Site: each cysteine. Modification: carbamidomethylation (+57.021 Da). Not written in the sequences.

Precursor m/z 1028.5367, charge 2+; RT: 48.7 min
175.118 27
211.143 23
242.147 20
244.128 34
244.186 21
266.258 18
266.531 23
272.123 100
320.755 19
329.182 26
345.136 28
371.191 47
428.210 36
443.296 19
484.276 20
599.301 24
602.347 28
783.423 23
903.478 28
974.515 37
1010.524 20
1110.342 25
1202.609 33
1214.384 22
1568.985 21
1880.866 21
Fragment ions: 602.347 y5 | 903.478 y8 | 974.515 y9 | 1202.609 y11 | 272.123 b3 | 371.191 b4 | 428.210 b5 | 244.128 a3 | 345.136 internal-TEN
Candidates, best first:
  DGVVGVDLVVEAATENVELK | 0.90
Modifications: none
Chemical formula: C89H150N22O33
Calculated monoisotopic mass: 2055.0736 Da
Cleavages seen: 7 of 19
Protein: 3-hydroxybutyryl-CoA dehydrogenase (Fjoh_3448, A5FEA7)
Location: 77-96
Species: Flavobacterium johnsoniae

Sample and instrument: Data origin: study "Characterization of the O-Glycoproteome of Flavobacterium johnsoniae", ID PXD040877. Organism(s): Flavobacterium johnsoniae UW101. The sample was digested using trypsin. The instrument used was Orbitrap Fusion Lumos.